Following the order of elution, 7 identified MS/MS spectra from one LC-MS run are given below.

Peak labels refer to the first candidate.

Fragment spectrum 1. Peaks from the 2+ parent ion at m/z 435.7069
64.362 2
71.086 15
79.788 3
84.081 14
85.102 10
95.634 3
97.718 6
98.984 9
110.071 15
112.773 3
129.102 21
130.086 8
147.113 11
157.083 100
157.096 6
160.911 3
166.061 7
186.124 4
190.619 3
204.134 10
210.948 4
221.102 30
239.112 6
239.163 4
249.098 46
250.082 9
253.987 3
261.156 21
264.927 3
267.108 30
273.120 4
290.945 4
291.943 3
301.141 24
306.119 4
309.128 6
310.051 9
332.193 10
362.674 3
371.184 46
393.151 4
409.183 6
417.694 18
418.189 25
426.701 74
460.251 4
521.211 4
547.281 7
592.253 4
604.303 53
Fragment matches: 426.701 precursor-H2O(2+), 604.303 y7, 249.098 b2-H2O, 371.184 y8(2+), 267.108 b2, 129.102 y1-H2O, 261.156 y3, 110.071 imm(H), 84.081 imm(K-NH3), 147.113 y1, 332.193 y4, 204.134 y2, 130.086 y1-NH3, 547.281 y6, 239.112 a2, 521.211 b5-H2O, 393.151 b4-H2O, 186.124 y2-H2O, 306.119 b3-H2O, 273.120 internal GSQ, 460.251 y5, 362.674 y8-NH3(2+)
Top candidate: EHGSQAGGK [99%]
Modifications: none; Bonds covered: 8 of 8

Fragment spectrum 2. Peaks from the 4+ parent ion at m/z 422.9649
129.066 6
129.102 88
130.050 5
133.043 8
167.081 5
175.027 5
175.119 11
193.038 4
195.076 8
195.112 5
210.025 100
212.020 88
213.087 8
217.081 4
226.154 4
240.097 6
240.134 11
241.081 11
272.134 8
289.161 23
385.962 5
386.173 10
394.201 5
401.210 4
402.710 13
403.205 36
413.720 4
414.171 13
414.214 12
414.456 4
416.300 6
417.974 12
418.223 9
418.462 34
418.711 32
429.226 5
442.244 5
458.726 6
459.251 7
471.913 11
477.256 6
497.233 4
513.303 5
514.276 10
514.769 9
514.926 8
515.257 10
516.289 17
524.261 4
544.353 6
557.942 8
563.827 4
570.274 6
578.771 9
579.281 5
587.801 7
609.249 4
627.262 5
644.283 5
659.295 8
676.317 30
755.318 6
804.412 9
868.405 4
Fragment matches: 403.205 y3, 418.462 precursor-H2O(4+), 418.711 precursor-NH3(4+), 676.317 y5, 289.161 y2, 516.289 y4, 402.710 y6(2+), 175.119 y1, 241.081 b2-NH3, 386.173 y3-NH3, 578.771 b9-NH3(2+), 804.412 y6, 514.769 y8-NH3(2+), 133.043 imm(C(cam)), 272.134 y2-NH3, 659.295 y5-NH3, 459.251 y7(2+), 587.801 y9(2+), 240.097 b2-H2O, 755.318 b6-NH3, 394.201 y6-NH3(2+), 627.262 b5-NH3, 644.283 b5, 868.405 b7-NH3, 497.233 b4-H2O
Top candidate: QEEKEQIKC[Carbamidomethyl]LNNR [99%]
Modifications: carbamidomethylation on C9; Bonds covered: 9 of 12

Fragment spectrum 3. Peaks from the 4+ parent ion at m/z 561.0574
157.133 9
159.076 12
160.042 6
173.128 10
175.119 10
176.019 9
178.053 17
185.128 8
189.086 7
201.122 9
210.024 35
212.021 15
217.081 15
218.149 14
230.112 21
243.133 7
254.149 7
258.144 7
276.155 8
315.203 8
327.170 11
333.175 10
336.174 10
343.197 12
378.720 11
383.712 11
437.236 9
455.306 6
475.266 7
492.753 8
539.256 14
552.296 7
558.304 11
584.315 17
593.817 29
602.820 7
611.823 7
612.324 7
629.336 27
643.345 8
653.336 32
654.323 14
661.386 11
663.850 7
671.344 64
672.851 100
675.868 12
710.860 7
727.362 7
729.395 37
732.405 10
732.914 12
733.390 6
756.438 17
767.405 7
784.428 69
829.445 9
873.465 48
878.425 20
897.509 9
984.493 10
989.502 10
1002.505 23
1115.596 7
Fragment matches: 672.851 b13(2+), 784.428 y7, 729.395 b14(2+), 593.817 b11(2+), 230.112 internal ASA, 343.197 internal ASAI, 558.304 b10(2+), 383.712 y7-H2O(2+), 175.119 y1, 897.509 y8, 1115.596 b10, 258.144 internal VAS, 767.405 y7-NH3, 663.850 b13-H2O(2+)
Top candidate: APDPRRPPEVASAIQPTPVSR [90%]
Modifications: none; Bonds covered: 5 of 20

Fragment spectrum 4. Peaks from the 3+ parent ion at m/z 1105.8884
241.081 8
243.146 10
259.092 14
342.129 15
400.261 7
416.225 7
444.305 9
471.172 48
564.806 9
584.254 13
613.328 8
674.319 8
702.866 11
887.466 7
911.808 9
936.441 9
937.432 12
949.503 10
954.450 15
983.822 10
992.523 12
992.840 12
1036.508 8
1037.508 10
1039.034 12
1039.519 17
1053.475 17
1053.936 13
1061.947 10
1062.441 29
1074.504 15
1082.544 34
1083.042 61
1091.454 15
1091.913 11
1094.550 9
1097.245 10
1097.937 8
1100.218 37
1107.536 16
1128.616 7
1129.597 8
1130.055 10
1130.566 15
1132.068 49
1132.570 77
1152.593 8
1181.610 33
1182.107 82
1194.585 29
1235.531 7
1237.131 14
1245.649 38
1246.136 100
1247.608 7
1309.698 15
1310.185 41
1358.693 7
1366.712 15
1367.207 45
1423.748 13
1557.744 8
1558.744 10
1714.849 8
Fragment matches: 1182.107 y20(2+) M+1, 1132.570 y19(2+) M+1, 1083.042 y18(2+) M+1, 1132.068 y19(2+), 471.172 b4, 1367.207 y23(2+) M+1, 1245.649 y21(2+), 1100.218 precursor-NH3(3+), 1082.544 y18(2+), 1181.610 y20(2+), 342.129 b3, 1366.712 y23(2+), 954.450 b8, 1309.698 y22(2+), 1237.131 y21-NH3(2+), 584.254 b5, 937.432 b8-NH3, 1039.034 y17(2+), 702.866 y11(2+), 444.305 y3, 936.441 b8-H2O, 1152.593 b10, 1036.508 b9-NH3, 400.261 y6(2+), 887.466 y14(2+)
Top candidate: [Gln->pyro-Glu]-QTEELNKQVVSSSEQLQSC[Carbamidomethyl]QTEIIELRR [90%]
Modifications: cyclisation to pyroglutamate on the N-terminus and carbamidomethylation on C19; Bonds covered: 13 of 27

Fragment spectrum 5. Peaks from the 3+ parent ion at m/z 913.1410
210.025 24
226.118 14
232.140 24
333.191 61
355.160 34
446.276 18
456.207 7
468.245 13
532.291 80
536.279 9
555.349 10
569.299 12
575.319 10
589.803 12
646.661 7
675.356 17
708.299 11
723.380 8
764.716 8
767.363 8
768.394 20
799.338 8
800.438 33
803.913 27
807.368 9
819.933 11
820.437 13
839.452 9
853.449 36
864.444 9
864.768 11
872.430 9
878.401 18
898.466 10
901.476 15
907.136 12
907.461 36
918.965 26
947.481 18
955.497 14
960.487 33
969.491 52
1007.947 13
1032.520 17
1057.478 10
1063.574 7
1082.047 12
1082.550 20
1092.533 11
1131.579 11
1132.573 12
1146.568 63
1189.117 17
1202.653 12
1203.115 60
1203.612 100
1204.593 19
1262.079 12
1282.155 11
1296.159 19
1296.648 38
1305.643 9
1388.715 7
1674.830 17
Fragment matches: 1203.612 b22(2+) M+1, 532.291 b10(2+), 1146.568 b21(2+), 333.191 y2, 1203.115 b22(2+), 969.491 b18(2+), 853.449 b16(2+), 907.461 precursor-NH3(3+), 355.160 internal PQE, 960.487 b18-H2O(2+), 803.913 b15(2+), 918.965 b17(2+), 768.394 b14(2+), 1082.550 b20(2+) M+1, 1296.159 b23(2+), 446.276 y3, 1674.830 y14, 675.356 b13(2+), 1032.520 y8, 901.476 y7, 226.118 internal PQ, 468.245 internal PQEL, 1082.047 b20(2+), 907.136 precursor-H2O(3+), 1131.579 y9, 1282.155 y23-H2O(2+), 575.319 y4, 555.349 b4, 1388.715 y11, 1063.574 b10, 456.207 internal TPQE
Top candidate: RKNRPPGAADNTAWAVMTPQELWK [99%]
Modifications: none; Bonds covered: 12 of 23

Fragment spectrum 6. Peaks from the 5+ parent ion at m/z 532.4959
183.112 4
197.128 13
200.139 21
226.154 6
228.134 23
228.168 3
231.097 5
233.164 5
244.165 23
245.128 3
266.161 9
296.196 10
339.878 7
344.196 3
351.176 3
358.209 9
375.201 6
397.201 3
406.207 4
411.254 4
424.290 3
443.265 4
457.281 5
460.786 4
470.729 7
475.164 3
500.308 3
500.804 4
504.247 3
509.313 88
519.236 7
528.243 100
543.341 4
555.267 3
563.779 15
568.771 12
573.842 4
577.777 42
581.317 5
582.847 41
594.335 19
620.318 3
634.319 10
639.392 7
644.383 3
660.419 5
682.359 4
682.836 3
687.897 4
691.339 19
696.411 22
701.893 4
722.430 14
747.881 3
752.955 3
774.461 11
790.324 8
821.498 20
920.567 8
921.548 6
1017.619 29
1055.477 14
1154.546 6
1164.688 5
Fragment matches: 528.243 b9(2+), 509.313 y9(2+), 577.777 b10(2+), 582.847 y10(2+), 1017.619 y9, 228.134 internal LN, 244.165 y2, 696.411 y12(2+), 200.139 internal LN-CO, 821.498 y7, 691.339 b12(2+), 594.335 y5, 1055.477 b9, 722.430 y6, 197.128 internal PV, 568.771 b10-H2O(2+), 634.319 b11(2+), 296.196 internal PVV, 266.161 b2, 358.209 y3, 920.567 y8, 639.392 y11(2+), 519.236 b9-H2O(2+), 339.878 y9(3+), 470.729 b8(2+), 375.201 internal NIF, 1154.546 b10, 226.154 y2-H2O, 660.419 internal PVVKHV, 1164.688 y10, 231.097 internal TE, 457.281 y4, 581.317 b5, 460.786 y8(2+), 406.207 b7(2+), 687.897 y12-NH3(2+), 500.804 y9-NH3(2+), 443.265 internal FPVV, 411.254 y7(2+), 245.128 internal FP, 424.290 internal PVVK, 397.201 b7-H2O(2+), 752.955 y13(2+), 475.164 internal TEED, 351.176 internal HVN, 747.881 b13(2+), 344.196 internal FPV
Top candidate: HKPAFTEEDVLNIFPVVKHVNPK [99%]
Modifications: none; Bonds covered: 17 of 22

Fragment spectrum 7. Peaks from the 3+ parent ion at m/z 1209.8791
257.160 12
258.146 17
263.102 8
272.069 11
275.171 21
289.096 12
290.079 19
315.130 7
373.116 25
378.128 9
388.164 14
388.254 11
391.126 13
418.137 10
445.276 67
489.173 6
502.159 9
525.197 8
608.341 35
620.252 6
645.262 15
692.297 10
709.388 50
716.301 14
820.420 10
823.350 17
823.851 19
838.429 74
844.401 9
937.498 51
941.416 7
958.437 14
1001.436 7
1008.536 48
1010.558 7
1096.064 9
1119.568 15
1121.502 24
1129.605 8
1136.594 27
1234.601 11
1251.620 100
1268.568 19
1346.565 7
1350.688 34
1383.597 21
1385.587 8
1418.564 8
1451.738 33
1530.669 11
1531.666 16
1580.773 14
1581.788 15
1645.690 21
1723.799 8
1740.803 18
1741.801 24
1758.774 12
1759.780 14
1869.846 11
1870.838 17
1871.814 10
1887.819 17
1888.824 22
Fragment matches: 1251.620 y11, 838.429 y7, 445.276 y4, 937.498 y8, 709.388 y6, 1008.536 y9, 608.341 y5, 1350.688 y12, 1451.738 y13, 1136.594 y10, 373.116 internal C[Carbamidomethyl]ET-H2O, 1121.502 b9, 1741.801 y15 M+1, 1888.824 b15 M+1, 275.171 y2, 1383.597 b11, 1645.690 b13, 1268.568 b10, 823.851 b13(2+) M+1, 290.079 internal EC[Carbamidomethyl], 1740.803 y15, 1870.838 y16 M+1, 1887.819 b15, 823.350 b13(2+), 258.146 y2-NH3, 1531.666 b12 M+1, 1581.788 y14 M+1, 1119.568 y10-NH3, 645.262 b5, 716.301 b6, 1759.780 b14 M+1, 1580.773 y14, 958.437 b8, 388.164 b3, 391.126 internal C[Carbamidomethyl]ET, 1758.774 b14, 289.096 internal C[Carbamidomethyl]Q, 257.160 y2-H2O, 1530.669 b12, 272.069 internal EC[Carbamidomethyl]-H2O, 1234.601 y11-NH3, 1869.846 y16, 388.254 y3, 692.297 b11(2+), 820.420 y7-H2O, 418.137 internal C[Carbamidomethyl]QE, 378.128 internal DFD, 844.401 b7, 525.197 internal FDFD, 263.102 internal FD, 315.130 internal DQA, 941.416 b8-NH3, 489.173 internal C[Carbamidomethyl]QEA
Top candidate: NIC[Carbamidomethyl]QEAKNYFDFDLEC[Carbamidomethyl]ETVDQAVETYGLQK [99%]
Modifications: carbamidomethylation on C3 and carbamidomethylation on C16; Bonds covered: 25 of 29

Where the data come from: Species in the dataset: Homo sapiens and Mus musculus. Protease for the digest: trypsin. The data come from Q Exactive.